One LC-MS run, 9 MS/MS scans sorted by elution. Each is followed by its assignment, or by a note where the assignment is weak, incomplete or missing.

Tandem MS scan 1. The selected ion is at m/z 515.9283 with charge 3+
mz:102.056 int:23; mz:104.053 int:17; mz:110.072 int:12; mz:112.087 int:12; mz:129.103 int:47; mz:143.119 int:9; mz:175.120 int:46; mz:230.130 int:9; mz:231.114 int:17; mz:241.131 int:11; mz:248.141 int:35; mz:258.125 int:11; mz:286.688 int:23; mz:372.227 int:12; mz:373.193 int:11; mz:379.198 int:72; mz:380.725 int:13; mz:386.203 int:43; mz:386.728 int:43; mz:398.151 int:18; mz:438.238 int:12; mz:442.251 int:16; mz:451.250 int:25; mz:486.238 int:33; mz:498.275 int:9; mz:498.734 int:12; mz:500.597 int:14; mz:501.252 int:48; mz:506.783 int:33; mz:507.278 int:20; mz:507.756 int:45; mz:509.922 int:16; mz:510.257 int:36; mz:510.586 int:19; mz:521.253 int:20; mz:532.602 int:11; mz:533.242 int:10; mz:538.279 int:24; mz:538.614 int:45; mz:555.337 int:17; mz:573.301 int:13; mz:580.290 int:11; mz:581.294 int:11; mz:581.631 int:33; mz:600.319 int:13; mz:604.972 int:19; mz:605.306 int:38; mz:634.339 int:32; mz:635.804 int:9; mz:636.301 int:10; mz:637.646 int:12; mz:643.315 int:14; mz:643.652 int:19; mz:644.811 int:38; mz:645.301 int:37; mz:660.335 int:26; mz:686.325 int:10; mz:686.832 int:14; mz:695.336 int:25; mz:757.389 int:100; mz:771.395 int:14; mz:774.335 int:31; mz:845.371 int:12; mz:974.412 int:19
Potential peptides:
1. TREEEEAELQRR (very high)
Calculated monoisotopic mass: 1544.7543 Da; Error: +5.7 ppm; Backbone bonds with an ion: 7 of 11; Measured neutral mass: 1544.763 Da; Order not shown by the fragments: T1-R2, L9-R11
Fragment matches: {"175.120": "y1+", "386.728": "y6++", "644.811": "y10++", "645.301": "b5+", "510.257": "prec-NH3+++", "774.335": "b6+", "451.250": "y7++", "102.056": "immonium E", "286.688": "y4++", "974.412": "b8+", "555.337": "y4-NH3+", "442.251": "y3-NH3+", "509.922": "prec-H2O+++", "686.832": "b11++ 13C", "112.087": "immonium R-NH3", "845.371": "b7+", "241.131": "b2-NH3+", "580.290": "y9++", "686.325": "b11++", "636.301": "y10-NH3++", "635.804": "y10-H2O++"}
Probable second peptide in the scan: QFPSGGSPQK (2+, m/z 516.76): y3+ 372.227, b3+ 373.193, y6+ 573.301, y7+ 660.335, y8+ 757.389

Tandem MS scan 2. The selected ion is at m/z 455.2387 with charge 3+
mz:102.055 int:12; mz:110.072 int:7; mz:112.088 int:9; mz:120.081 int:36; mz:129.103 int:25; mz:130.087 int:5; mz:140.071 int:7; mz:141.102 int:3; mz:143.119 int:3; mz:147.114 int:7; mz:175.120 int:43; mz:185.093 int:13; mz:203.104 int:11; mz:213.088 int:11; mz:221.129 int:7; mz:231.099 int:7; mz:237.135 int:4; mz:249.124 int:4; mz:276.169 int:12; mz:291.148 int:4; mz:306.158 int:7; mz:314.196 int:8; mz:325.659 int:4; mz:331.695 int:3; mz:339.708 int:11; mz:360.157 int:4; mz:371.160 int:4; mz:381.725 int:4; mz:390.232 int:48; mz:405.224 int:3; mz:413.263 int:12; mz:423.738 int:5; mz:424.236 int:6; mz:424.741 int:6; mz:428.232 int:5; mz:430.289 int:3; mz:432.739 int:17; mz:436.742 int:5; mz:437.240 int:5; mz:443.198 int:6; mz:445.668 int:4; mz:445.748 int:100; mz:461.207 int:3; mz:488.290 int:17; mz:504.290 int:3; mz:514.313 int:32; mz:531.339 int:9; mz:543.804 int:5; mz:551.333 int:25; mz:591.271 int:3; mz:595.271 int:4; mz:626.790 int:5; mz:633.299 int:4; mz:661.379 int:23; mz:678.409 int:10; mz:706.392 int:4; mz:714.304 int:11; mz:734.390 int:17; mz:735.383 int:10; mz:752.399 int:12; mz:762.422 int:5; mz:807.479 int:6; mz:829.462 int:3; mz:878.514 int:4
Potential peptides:
1. MIHQM(ox)GVPAHVK (moderate)
Measured neutral mass: 1362.694 Da
Fragment matches: {"129.103": "y1-H2O+", "551.333": "y5+", "276.169": "y5++", "714.304": "b6+", "110.072": "immonium H", "147.114": "y1+", "130.087": "y1-NH3+"}

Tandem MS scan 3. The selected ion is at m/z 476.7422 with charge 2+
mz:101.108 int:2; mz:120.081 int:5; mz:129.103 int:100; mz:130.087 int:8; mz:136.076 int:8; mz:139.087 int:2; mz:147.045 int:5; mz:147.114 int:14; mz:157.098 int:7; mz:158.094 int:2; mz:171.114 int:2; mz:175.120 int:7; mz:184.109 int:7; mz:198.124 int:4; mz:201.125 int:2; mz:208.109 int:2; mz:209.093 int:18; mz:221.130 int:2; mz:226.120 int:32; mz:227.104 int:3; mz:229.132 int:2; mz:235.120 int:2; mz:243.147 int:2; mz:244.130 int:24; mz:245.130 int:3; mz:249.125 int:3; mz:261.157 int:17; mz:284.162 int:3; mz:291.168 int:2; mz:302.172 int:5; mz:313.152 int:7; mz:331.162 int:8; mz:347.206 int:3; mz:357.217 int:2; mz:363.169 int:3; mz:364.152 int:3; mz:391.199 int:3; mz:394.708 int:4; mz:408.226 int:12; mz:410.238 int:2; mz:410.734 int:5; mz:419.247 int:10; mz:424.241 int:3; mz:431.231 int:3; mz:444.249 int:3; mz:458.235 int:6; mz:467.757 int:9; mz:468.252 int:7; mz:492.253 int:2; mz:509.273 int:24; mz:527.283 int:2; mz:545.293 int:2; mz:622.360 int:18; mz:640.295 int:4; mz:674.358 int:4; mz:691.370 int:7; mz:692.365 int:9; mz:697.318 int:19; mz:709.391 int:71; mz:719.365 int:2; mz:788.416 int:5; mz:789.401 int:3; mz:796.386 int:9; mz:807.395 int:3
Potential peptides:
1. GVVGGYEGSK (very high)
Calculated monoisotopic mass: 951.4662 Da; Error: +3.9 ppm; Backbone bonds with an ion: 5 of 9; Measured neutral mass: 951.470 Da; Order not shown by the fragments: G1-V2, G5-E7, G8-S9
Fragment matches: {"129.103": "a2+", "697.318": "y7+", "147.114": "y1+", "796.386": "y8+", "136.076": "immonium Y", "130.087": "y1-NH3+", "157.098": "b2+", "640.295": "y6+", "291.168": "y3+", "139.087": "b2-H2O+", "101.108": "immonium K"}
Probable second peptide in the scan: DKSITFNK (2+, m/z 476.76): b2+ 244.130, y2+ 261.157, b3+ 331.162, y3+ 408.226, b4+ 444.249, y4+ 509.273, b5+ 545.293, y5+ 622.360, b6+ 692.365, y6+ 709.391

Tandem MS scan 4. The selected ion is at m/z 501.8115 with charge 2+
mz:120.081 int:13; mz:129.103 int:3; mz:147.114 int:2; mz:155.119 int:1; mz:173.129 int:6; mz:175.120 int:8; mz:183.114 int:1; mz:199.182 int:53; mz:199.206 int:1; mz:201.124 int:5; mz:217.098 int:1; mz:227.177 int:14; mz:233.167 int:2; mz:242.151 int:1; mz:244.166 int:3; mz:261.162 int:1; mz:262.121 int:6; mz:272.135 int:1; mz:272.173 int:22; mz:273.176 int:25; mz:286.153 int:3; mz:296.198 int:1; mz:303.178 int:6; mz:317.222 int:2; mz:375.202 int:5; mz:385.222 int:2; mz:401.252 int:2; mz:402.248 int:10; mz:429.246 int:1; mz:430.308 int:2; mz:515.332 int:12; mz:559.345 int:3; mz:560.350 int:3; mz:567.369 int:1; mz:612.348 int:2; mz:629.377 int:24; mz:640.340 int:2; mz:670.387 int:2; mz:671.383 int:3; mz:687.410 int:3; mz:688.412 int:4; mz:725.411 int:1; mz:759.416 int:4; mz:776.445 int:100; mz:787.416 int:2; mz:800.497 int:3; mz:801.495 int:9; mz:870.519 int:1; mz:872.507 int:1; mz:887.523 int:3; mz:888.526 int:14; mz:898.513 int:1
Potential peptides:
1. LIFNLVQR (very high)
Calculated monoisotopic mass: 1001.6022 Da; Error: +6.2 ppm; Backbone bonds with an ion: 6 of 7; Measured neutral mass: 1001.608 Da; Order not shown by the fragments: none
Fragment matches: {"776.445": "y6+", "199.182": "a2+", "629.377": "y5+", "227.177": "b2+", "120.081": "immonium F", "515.332": "y4+", "402.248": "y3+", "175.120": "y1+", "303.178": "y2+", "262.121": "int. FN", "375.202": "int. IFN", "759.416": "y6-NH3+", "286.153": "y2-NH3+", "612.348": "y5-NH3+", "233.167": "int. IF-CO", "385.222": "y3-NH3+", "261.162": "int. IF", "872.507": "y7-NH3+"}

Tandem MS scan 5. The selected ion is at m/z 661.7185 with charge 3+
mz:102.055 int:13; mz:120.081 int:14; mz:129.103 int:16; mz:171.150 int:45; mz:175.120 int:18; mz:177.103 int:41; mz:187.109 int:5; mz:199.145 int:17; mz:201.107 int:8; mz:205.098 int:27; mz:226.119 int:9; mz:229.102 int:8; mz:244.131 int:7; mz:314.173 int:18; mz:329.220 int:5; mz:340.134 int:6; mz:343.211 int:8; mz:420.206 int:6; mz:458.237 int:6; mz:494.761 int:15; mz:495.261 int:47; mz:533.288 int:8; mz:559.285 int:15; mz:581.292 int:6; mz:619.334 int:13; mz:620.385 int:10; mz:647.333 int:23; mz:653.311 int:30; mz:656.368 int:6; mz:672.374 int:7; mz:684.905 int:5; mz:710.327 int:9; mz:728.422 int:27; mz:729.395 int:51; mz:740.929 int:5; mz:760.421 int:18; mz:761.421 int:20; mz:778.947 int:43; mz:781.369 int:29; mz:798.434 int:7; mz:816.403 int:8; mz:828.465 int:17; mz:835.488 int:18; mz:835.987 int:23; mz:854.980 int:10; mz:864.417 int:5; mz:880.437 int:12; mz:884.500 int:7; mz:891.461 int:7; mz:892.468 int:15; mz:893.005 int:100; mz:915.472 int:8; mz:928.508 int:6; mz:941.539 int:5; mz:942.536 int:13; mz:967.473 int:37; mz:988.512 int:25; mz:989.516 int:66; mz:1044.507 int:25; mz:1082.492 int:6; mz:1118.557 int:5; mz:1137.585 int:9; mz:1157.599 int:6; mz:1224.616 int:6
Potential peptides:
1. VVDLTSEAVVNRELALVR (high)
Calculated monoisotopic mass: 1982.1160 Da; Error: +8.9 ppm; Backbone bonds with an ion: 8 of 17; Measured neutral mass: 1982.134 Da; Order not shown by the fragments: A8-V17
Fragment matches: {"893.005": "y16++", "171.150": "a2+", "778.947": "y14++", "728.422": "y13++", "835.987": "y15++ 13C", "175.120": "y1+", "835.488": "y15++", "314.173": "b3+", "199.145": "b2+", "942.536": "y17++", "102.055": "immonium E", "620.385": "y11++", "684.905": "y12++"}

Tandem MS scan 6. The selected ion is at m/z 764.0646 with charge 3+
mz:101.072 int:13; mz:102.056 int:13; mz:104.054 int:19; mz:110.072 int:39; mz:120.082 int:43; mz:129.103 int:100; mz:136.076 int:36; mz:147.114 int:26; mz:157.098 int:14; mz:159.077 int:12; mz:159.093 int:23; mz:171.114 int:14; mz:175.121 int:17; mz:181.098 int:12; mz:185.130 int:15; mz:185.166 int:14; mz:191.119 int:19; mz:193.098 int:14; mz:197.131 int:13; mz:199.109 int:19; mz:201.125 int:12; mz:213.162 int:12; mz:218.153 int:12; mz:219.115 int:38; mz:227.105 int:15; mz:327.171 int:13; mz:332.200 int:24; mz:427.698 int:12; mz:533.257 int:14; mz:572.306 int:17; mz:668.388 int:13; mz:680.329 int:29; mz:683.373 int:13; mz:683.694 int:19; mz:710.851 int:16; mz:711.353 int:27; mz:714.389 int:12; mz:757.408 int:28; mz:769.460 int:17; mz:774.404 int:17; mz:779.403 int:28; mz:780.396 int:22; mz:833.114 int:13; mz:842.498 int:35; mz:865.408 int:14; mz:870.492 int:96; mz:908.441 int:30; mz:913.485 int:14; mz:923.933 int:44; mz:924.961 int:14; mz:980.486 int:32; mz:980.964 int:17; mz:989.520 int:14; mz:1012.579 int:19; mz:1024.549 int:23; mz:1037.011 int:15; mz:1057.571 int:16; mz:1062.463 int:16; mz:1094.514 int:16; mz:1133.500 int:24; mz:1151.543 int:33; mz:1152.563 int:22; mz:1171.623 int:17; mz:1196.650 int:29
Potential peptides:
1. LVMREAGIPTAGWEVFEDAAK (very high)
Calculated monoisotopic mass: 2289.1464 Da; Error: +11.2 ppm; Backbone bonds with an ion: 11 of 20; Measured neutral mass: 2289.172 Da; Order not shown by the fragments: L1-V2, M3-G7, P9-A11, E17-A19
Fragment matches: {"129.103": "y1-H2O+", "870.492": "b8+", "120.082": "immonium F", "842.498": "a8+", "1151.543": "y10+", "908.441": "y8+", "1196.650": "b12+", "680.329": "y6+", "779.403": "y7+", "757.408": "b7+", "711.353": "y13++ 13C", "147.114": "y1+", "159.093": "immonium W", "104.054": "immonium M", "1094.514": "y9+", "710.851": "y13++", "1037.011": "b19++", "185.166": "a2+", "533.257": "y5+", "102.056": "immonium E", "327.171": "int. PTAG", "213.162": "b2+", "218.153": "y2+", "201.125": "y2-NH3+"}

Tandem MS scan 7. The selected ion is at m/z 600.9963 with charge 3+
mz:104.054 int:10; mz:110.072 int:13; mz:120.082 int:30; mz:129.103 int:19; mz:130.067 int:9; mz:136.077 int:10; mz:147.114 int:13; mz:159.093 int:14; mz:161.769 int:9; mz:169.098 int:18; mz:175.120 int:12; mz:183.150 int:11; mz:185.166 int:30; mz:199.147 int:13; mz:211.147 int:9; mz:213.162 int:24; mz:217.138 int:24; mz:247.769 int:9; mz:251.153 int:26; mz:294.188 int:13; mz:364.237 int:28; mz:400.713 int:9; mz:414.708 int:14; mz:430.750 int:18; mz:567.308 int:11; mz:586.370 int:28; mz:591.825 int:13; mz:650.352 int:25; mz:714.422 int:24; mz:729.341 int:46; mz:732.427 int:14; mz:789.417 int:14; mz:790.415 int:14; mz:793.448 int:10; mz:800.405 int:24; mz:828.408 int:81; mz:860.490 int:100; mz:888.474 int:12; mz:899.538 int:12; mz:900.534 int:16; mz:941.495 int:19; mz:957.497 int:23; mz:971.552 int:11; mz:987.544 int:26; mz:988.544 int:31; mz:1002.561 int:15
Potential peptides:
1. ERWEQVLPLVQEFK (high)
Calculated monoisotopic mass: 1799.9570 Da; Error: +5.6 ppm; Backbone bonds with an ion: 6 of 13; Measured neutral mass: 1799.967 Da; Order not shown by the fragments: E1-Q5, P8-L9, V10-E12
Fragment matches: {"860.490": "y7+", "828.408": "b6+", "729.341": "b5+", "120.082": "immonium F", "650.352": "y5+", "129.103": "y1-H2O+", "941.495": "b7+", "430.750": "y7++", "414.708": "b6++", "159.093": "immonium W", "147.114": "y1+", "294.188": "y2+", "567.308": "b9-H2O++"}

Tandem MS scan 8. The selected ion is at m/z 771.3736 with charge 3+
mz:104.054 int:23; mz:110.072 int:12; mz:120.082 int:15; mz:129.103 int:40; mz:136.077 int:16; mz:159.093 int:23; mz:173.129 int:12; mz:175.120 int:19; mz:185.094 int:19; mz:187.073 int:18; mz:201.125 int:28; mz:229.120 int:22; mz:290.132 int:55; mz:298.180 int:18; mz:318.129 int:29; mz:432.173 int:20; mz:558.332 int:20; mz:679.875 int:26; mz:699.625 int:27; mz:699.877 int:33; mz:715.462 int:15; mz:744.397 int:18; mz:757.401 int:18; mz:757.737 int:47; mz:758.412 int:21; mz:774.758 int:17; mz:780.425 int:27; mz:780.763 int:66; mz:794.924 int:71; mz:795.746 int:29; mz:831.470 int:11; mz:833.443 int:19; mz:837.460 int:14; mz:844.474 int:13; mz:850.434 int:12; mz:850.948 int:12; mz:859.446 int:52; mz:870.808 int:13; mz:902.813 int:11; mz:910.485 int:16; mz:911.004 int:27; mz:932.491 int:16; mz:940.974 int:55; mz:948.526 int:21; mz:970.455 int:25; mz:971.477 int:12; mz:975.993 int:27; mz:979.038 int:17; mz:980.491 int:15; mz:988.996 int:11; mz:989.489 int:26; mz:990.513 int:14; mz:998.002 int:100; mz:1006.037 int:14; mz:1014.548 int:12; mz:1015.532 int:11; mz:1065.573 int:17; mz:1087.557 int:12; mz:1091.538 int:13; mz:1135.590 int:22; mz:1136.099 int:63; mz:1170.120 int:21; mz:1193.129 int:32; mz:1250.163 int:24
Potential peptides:
1. MWNYETEQDALTDALRLSR (very high)
Calculated monoisotopic mass: 2311.0903 Da; Error: +3.7 ppm; Backbone bonds with an ion: 9 of 18; Measured neutral mass: 2311.099 Da; Order not shown by the fragments: M1-W2, Q8-D9, A10-D13, A14-S18
Fragment matches: {"998.002": "y17++", "794.924": "y14++", "940.974": "y16++", "290.132": "a2+", "859.446": "y15++", "318.129": "b2+", "679.875": "y12++", "989.489": "y17-NH3++", "159.093": "immonium W", "104.054": "immonium M", "558.332": "y10++", "432.173": "b3+", "175.120": "y1+", "744.397": "y13++", "136.077": "immonium Y", "715.462": "y6+", "850.434": "y15-H2O++", "988.996": "y17-H2O++"}

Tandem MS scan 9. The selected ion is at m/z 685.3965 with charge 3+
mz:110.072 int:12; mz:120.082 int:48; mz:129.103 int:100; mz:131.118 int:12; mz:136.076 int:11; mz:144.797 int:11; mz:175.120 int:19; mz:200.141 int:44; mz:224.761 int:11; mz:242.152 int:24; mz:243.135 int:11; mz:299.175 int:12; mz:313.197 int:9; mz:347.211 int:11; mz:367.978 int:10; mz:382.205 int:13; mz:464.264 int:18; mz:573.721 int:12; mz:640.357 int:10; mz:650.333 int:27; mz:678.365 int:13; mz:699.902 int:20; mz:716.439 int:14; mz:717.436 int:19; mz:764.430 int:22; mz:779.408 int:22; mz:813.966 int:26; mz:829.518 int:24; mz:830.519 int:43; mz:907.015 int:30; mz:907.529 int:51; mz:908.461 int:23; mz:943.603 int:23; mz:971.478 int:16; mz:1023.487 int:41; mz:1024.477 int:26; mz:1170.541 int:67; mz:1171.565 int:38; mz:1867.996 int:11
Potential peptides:
1. LQSVVENSLEQIIKGLQR (high)
Calculated monoisotopic mass: 2053.1532 Da; Error: +7.1 ppm; Backbone bonds with an ion: 5 of 17; Measured neutral mass: 2053.168 Da; Order not shown by the fragments: L1-Q2, S3-V4, N7-Q17
Fragment matches: {"907.015": "y16++", "813.966": "y14++", "242.152": "b2+", "764.430": "y13++", "699.902": "y12++", "175.120": "y1+"}
Probable second peptide in the scan: AKFDETVDAAFR (2+, m/z 685.34): b2+ 200.141, b3+ 347.211, y4+ 464.264, y7+ 779.408, y10+ 1170.541

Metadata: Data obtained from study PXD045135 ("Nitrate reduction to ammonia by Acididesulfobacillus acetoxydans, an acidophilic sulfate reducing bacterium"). The sample was obtained from Acididesulfobacillus acetoxydans. Recorded for this sample: strain: DSM 29876; material: cells; medium: anoxic basal medium with glycerol and yeast extract; time: mid-exponential phase; treatment: nitrate as electron acceptor (20 mM nitrate). The peptides result from digestion with trypsin. These are HCD spectra acquired on Orbitrap Exploris 480.